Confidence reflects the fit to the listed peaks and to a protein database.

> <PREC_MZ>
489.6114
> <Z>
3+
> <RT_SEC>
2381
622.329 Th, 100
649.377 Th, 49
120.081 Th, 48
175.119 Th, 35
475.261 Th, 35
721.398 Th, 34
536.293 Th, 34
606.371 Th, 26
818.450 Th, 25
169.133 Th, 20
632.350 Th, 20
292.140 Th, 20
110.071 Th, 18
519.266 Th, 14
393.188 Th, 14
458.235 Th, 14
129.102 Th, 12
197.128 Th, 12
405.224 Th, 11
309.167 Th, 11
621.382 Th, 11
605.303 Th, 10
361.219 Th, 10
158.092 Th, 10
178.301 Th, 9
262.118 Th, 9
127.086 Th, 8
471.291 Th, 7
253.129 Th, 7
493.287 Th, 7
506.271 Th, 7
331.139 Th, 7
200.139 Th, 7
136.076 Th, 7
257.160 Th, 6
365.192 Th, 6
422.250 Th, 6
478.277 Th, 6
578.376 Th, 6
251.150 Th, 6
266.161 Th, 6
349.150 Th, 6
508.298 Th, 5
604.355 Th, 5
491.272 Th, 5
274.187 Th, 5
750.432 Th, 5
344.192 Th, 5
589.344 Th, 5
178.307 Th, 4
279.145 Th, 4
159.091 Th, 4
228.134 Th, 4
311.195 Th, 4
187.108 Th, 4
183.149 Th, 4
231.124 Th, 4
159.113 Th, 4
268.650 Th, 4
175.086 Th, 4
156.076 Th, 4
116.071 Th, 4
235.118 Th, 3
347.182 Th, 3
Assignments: y1 at 175.119; y2 at 274.187; y3 at 361.219; y4 at 475.261; y5 at 622.329; y6 at 721.398; y7 at 818.450; b2 at 309.167; b3 at 422.250; b4 at 536.293; b4++ at 268.650; b5 at 649.377; y1-NH3 at 158.092; y2-NH3 at 257.160; y3-NH3 at 344.192; y4-NH3 at 458.235; y5-NH3 at 605.303; b2-NH3 at 292.140; b3-NH3 at 405.224; b4-NH3 at 519.266; b5-NH3 at 632.350; a4 at 508.298; a5 at 621.382; internal SV-CO at 159.113; internal PV-CO at 169.133; internal SV at 187.108; internal PV at 197.128; internal LN-CO at 200.139; internal LN at 228.134; internal HL at 251.150; internal FN at 262.118; internal FNS-H2O at 331.139; internal FNS at 349.150; internal HLN at 365.192; internal HLNL at 478.277; immonium H at 110.071; immonium F at 120.081
Sequence: K(+43.01)HLNLPVFNSVR
Estimated probability: 65%
Other contenders: (+43.01)-KHLNLPVFNSVR (20%)
Protein: CoA-binding domain-containing protein (O3P69_001919, A0AAW0V0A2) | Position in protein: 74-85 | Species: Scylla paramamosain

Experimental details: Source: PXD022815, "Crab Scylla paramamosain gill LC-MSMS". Sample from Scylla paramamosain. Digestion of the proteins employed trypsin. Fragmentation by HCD; spectra measured on Orbitrap Fusion Lumos.